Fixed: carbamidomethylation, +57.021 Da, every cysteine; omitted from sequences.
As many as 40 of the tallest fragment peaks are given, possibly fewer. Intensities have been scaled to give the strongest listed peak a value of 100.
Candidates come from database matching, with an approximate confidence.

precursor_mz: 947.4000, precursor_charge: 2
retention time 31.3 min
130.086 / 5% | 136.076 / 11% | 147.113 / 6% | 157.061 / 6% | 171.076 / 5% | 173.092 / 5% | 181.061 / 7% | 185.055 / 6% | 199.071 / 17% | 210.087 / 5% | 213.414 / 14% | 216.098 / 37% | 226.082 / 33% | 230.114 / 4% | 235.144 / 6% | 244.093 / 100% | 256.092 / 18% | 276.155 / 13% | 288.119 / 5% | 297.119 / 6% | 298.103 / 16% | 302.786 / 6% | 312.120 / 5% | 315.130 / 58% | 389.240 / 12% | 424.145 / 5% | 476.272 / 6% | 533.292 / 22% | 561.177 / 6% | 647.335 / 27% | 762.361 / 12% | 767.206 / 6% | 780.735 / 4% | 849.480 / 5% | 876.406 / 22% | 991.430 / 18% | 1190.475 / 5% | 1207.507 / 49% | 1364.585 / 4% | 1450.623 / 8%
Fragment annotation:
y1 +K: 147.113
y2 +E: 276.155
y3 +L: 389.240
y4 +S: 476.272
y5 +G: 533.292
y6 +N: 647.335
y7 +D: 762.361
y8 +N: 876.406
y9 +D: 991.430
y11 +SE: 1207.507
y14 +SGV: 1450.623
b2 +NE: 244.093
b3 +A: 315.130
y1-NH3: 130.086
y11-NH3: 1190.475
b2-H2O: 226.082
b3-H2O: 297.119
b3-NH3: 298.103
a2: 216.098
int(AES): 288.119
ID: NEAESGVSEDNDNGSLEK
Est. probability: 99%
Modifications: none
Molecular formula: C73H116N22O37
Calculated mass: 1892.7872 Da
Precursor mass error: -0.9 ppm
Protein: Peroxisomal membrane protein PEX30 (PEX30, Q06169)
Organism: Saccharomyces cerevisiae

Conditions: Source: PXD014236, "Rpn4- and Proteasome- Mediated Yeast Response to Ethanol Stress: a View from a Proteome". Material from Saccharomyces cerevisiae was analysed. Recorded for this sample: medium: YPD. The protein sample was treated with trypsin for digestion. Recorded on Q Exactive HF.